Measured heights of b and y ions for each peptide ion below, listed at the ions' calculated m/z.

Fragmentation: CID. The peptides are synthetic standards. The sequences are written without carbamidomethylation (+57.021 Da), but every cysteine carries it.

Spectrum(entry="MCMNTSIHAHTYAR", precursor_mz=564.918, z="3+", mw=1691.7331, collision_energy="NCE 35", Mz=[175.119, 246.156, 292.078, 324.167, 359.685, 409.219, 423.119, 428.215, 484.757, 488.196, 510.267, 523.714, 528.273, 537.162, 578.797, 592.244, 635.818, 638.209, 642.768, 647.326, 701.338, 718.363, 724.299, 725.242, 759.818, 781.354, 838.326, 855.422, 968.506, 975.385, 1046.422, 1055.538, 1156.586], ab=[1, 1, 22, 1, 1, 2, 5, 10, 5, 2, 6, 3, 11, 7, 11, 2, 46, 1, 1, 5, 100, 5, 1, 1, 1, 77, 1, 3, 1, 1, 1, 1, 1], annotation=["y1", "y2", "b2", "y5^2+", "y6^2+", "y3", "b3", "y7^2+", "y8^2+", "b8^2+", "y4", "b9^2+", "y9^2+", "b4", "y10^2+", "b10^2+", "y11^2+", "b5", "b11^2+", "y5", "y12^2+", "y6", "b12^2+", "b6", "b13^2+", "y13^2+", "b7", "y7", "y8", "b8", "b9", "y9", "y10"])

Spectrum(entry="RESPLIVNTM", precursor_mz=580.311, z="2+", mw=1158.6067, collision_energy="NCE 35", Mz=[251.106, 286.151, 292.164, 365.149, 373.183, 398.240, 455.261, 464.217, 470.236, 505.785, 583.320, 690.385, 696.404, 787.438, 795.472, 874.470, 909.515, 1003.513, 1010.563], ab=[10, 2, 1, 24, 5, 3, 3, 34, 1, 100, 1, 1, 66, 4, 66, 1, 16, 1, 6], annotation=["y2", "b2", "b5^2+", "y3", "b3", "b7^2+", "b8^2+", "y4", "b4", "b9^2+", "b5", "y6", "b6", "y7", "b7", "y8", "b8", "y9", "b9"])

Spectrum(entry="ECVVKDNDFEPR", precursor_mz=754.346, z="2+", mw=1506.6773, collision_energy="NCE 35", Mz=[272.172, 290.081, 366.173, 389.149, 389.180, 401.214, 423.195, 446.693, 480.708, 488.217, 510.741, 548.283, 554.242, 560.275, 609.809, 616.312, 663.310, 667.290, 689.825, 731.339, 777.353, 845.382, 892.380, 960.409, 1020.474, 1107.478, 1119.543, 1218.611, 1236.520, 1333.573, 1378.642], ab=[84, 11, 1, 22, 22, 6, 1, 1, 1, 9, 14, 92, 1, 12, 17, 2, 10, 4, 47, 21, 43, 3, 100, 49, 93, 4, 51, 24, 32, 1, 1], annotation=["y2", "b2", "b6^2+", "b3", "y6^2+", "y3", "b7^2+", "y7^2+", "b8^2+", "b4", "y8^2+", "y4", "b9^2+", "y9^2+", "y10^2+", "b5", "y5", "b11^2+", "y11^2+", "b6", "y6", "b7", "y7", "b8", "y8", "b9", "y9", "y10", "b10", "b11", "y11"])

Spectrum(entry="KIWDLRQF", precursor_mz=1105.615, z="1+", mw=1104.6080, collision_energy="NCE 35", Mz=[428.266, 450.246, 543.293, 563.330, 656.377, 678.357, 812.478, 864.436, 940.536, 977.520], ab=[3, 3, 3, 100, 4, 4, 30, 4, 22, 3], annotation=["b3", "y3", "b4", "y4", "b5", "y5", "b6", "y6", "b7", "y7"])

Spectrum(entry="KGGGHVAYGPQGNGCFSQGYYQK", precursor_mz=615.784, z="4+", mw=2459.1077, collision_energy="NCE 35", Mz=[179.436, 219.116, 219.621, 243.145, 257.470, 268.651, 275.171, 276.477, 300.167, 301.153, 304.169, 308.828, 329.663, 351.514, 370.521, 385.701, 393.693, 408.535, 414.212, 427.543, 437.209, 437.226, 438.235, 480.886, 510.743, 526.767, 529.909, 536.294, 555.278, 558.920, 601.298, 601.606, 607.331, 640.810, 658.320, 674.967, 676.290, 704.801, 720.826, 720.990, 739.997, 759.004, 768.830, 770.394, 786.378, 794.360, 827.416, 837.876, 845.868, 873.410, 901.905, 924.469, 927.399, 930.416, 1012.452, 1020.479, 1052.527, 1093.479, 1180.509, 1237.531, 1408.595], ab=[1, 1, 1, 1, 2, 3, 6, 3, 2, 2, 2, 1, 2, 2, 3, 3, 6, 5, 6, 17, 10, 10, 21, 8, 11, 22, 14, 4, 9, 21, 10, 52, 100, 3, 33, 27, 7, 5, 25, 25, 6, 1, 2, 4, 23, 17, 3, 8, 1, 15, 2, 1, 1, 7, 7, 12, 1, 1, 2, 1, 1], annotation=["b6^3+", "b5^2+", "y3^2+", "b3", "b8^3+", "b6^2+", "y2", "b9^3+", "b4", "y4^2+", "b7^2+", "b10^3+", "y5^2+", "b11^3+", "b12^3+", "b8^2+", "y6^2+", "b13^3+", "b9^2+", "b14^3+", "y7^2+", "b5", "y3", "b15^3+", "y8^2+", "b11^2+", "b16^3+", "b6", "b12^2+", "b17^3+", "y4", "b18^3+", "b7", "b14^2+", "y5", "b20^3+", "y11^2+", "y12^2+", "b15^2+", "y19^3+", "y20^3+", "y21^3+", "y13^2+", "b8", "y6", "b16^2+", "b9", "b17^2+", "y15^2+", "y7", "b18^2+", "b10", "y16^2+", "b19^2+", "y18^2+", "y8", "b11", "b21^2+", "y9", "y10", "y12"])

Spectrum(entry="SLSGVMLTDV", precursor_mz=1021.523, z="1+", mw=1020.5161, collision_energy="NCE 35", Mz=[288.155, 334.161, 345.177, 444.245, 447.245, 575.286, 578.285, 677.354, 688.370, 734.375, 789.417, 821.407, 904.444, 934.491], ab=[1, 2, 1, 8, 3, 20, 29, 3, 48, 6, 42, 27, 100, 1], annotation=["b3", "y3", "b4", "b5", "y4", "b6", "y5", "y6", "b7", "y7", "b8", "y8", "b9", "y9"])

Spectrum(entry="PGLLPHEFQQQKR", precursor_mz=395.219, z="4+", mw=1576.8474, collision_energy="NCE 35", Mz=[144.429, 152.111, 155.081, 175.119, 187.115, 216.140, 268.166, 303.214, 308.184, 344.198, 367.525, 372.706, 381.250, 399.876, 417.733, 431.272, 437.570, 446.240, 468.586, 475.265, 478.302, 482.254, 494.272, 510.269, 550.783, 559.331, 574.298, 599.310, 615.361, 655.852, 687.390, 702.375, 744.404, 834.458, 891.472, 963.501, 1019.531], ab=[1, 1, 4, 6, 1, 1, 7, 5, 20, 2, 19, 14, 11, 30, 24, 6, 17, 5, 1, 10, 22, 39, 68, 6, 17, 5, 2, 100, 2, 19, 2, 1, 1, 1, 1, 1, 1], annotation=["y3^3+", "y2^2+", "b2", "y1", "y4^3+", "y3^2+", "b3", "y2", "b6^2+", "y5^2+", "y8^3+", "b7^2+", "b4", "y9^3+", "y6^2+", "y3", "y10^3+", "b8^2+", "b12^3+", "y11^3+", "b5", "y7^2+", "y12^3+", "b9^2+", "y8^2+", "y4", "b10^2+", "y9^2+", "b6", "y10^2+", "y5", "b12^2+", "b7", "y6", "b8", "y7", "b9"])

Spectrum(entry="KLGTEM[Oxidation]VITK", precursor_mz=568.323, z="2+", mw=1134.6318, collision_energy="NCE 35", Mz=[242.186, 248.160, 299.208, 361.245, 368.699, 388.205, 400.255, 419.223, 444.747, 447.734, 460.313, 495.270, 504.276, 529.298, 607.348, 676.333, 736.391, 775.402, 837.439, 888.486, 894.460, 989.534, 1007.544], ab=[12, 27, 2, 9, 1, 1, 2, 2, 1, 1, 3, 17, 12, 9, 9, 4, 7, 11, 8, 34, 100, 27, 85], annotation=["b2", "y2", "b3", "y3", "y6^2+", "b7^2+", "b4", "y7^2+", "b8^2+", "y8^2+", "y4", "b9^2+", "y9^2+", "b5", "y5", "b6", "y6", "b7", "y7", "b8", "y8", "b9", "y9"])

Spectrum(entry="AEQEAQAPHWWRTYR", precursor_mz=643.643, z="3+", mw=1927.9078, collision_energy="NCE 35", Mz=[201.087, 220.119, 298.169, 329.146, 338.182, 391.209, 439.230, 458.188, 481.720, 484.248, 529.225, 552.778, 574.760, 595.331, 601.304, 636.823, 657.284, 700.852, 728.321, 736.371, 745.850, 781.410, 796.374, 800.892, 825.374, 864.921, 877.905, 929.443, 962.433, 1104.549, 1148.512], ab=[6, 1, 1, 8, 1, 3, 1, 8, 1, 9, 9, 2, 1, 2, 45, 19, 3, 63, 8, 77, 1, 1, 1, 85, 1, 100, 1, 1, 2, 1, 1], annotation=["b2", "y3^2+", "y4^2+", "b3", "y2", "y5^2+", "y3", "b4", "b9^2+", "y6^2+", "b5", "y7^2+", "b10^2+", "y4", "y8^2+", "y9^2+", "b6", "y10^2+", "b7", "y11^2+", "b12^2+", "y5", "b13^2+", "y12^2+", "b8", "y13^2+", "b14^2+", "y14^2+", "b9", "y7", "b10"])

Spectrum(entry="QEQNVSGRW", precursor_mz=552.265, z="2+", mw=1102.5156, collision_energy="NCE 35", Mz=[205.097, 253.130, 258.108, 359.685, 361.198, 386.167, 418.220, 423.714, 450.220, 488.236, 500.210, 505.252, 599.278, 604.320, 686.310, 718.363, 743.332, 846.422, 899.433, 975.464], ab=[3, 1, 3, 1, 3, 2, 22, 3, 9, 1, 1, 100, 5, 11, 2, 12, 1, 10, 4, 1], annotation=["y1", "y4^2+", "b2", "y6^2+", "y2", "b3", "y3", "y7^2+", "b8^2+", "y8^2+", "b4", "y4", "b5", "y5", "b6", "y6", "b7", "y7", "b8", "y8"])

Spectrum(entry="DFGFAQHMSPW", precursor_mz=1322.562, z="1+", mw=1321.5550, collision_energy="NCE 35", Mz=[389.182, 467.193, 520.222, 538.230, 657.281, 666.288, 785.340, 803.347, 856.377, 934.388, 1003.445, 1021.420, 1060.467, 1118.472, 1207.535], ab=[1, 1, 1, 1, 7, 2, 6, 23, 3, 52, 32, 100, 6, 7, 19], annotation=["y3", "b4", "y4", "b5", "y5", "b6", "y6", "b7", "y7", "b8", "y8", "b9", "y9", "b10", "y10"])